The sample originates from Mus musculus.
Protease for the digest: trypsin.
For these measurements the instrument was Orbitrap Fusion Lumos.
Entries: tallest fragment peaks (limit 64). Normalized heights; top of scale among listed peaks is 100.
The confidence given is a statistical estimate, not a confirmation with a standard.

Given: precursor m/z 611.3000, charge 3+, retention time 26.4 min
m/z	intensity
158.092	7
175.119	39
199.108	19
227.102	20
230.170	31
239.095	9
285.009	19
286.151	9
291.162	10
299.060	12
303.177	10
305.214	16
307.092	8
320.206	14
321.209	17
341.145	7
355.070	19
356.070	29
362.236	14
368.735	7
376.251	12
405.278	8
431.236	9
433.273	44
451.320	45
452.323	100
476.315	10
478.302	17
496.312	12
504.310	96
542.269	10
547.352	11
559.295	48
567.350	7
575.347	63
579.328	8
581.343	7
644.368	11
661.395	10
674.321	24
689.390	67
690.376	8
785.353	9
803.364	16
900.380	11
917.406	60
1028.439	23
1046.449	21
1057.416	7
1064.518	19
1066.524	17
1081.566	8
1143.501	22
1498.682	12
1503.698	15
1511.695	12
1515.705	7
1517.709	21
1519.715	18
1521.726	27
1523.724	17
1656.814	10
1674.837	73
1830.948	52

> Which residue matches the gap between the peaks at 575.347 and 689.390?
The gap amounts to 114.043; the matching residue is asparagine (N) at residue mass 114.043.

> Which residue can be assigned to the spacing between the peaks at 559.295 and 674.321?
The step is 115.026; aspartate (D) has residue mass 115.027 and matches it.

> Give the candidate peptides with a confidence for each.
[+304.2071]-GAAANPENEDQQQR
How sure: 99%
Lower-ranked matches: none

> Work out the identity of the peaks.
[(504.310, "b(3)"), (689.390, "b(5)"), (575.347, "b(4)"), (917.406, "y(7)"), (559.295, "y(4)"), (433.273, "b(2)"), (175.119, "y(1)"), (674.321, "y(5)"), (1028.439, "y(8)-18"), (1143.501, "y(9)"), (1046.449, "y(8)"), (227.102, "internal PE"), (199.108, "internal PE-28"), (305.214, "whole tag"), (803.364, "y(6)"), (362.236, "b(1)"), (1511.695, "b(12)-18"), (900.380, "y(7)-17"), (547.352, "a(4)"), (661.395, "a(5)"), (542.269, "y(4)-17"), (476.315, "a(3)"), (303.177, "y(2)"), (785.353, "y(6)-18"), (286.151, "y(2)-17"), (431.236, "y(3)"), (405.278, "a(2)"), (341.145, "internal NPE"), (158.092, "y(1)-17")]

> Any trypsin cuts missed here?
There are none.

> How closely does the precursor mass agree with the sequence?
Error in ppm: 0.0 (calculated m/z 611.3000).

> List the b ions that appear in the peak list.
b1, b2, b3, b4 and b5.

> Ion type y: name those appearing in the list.
y1, y2, y3, y4, y5, y6, y7, y8 and y9.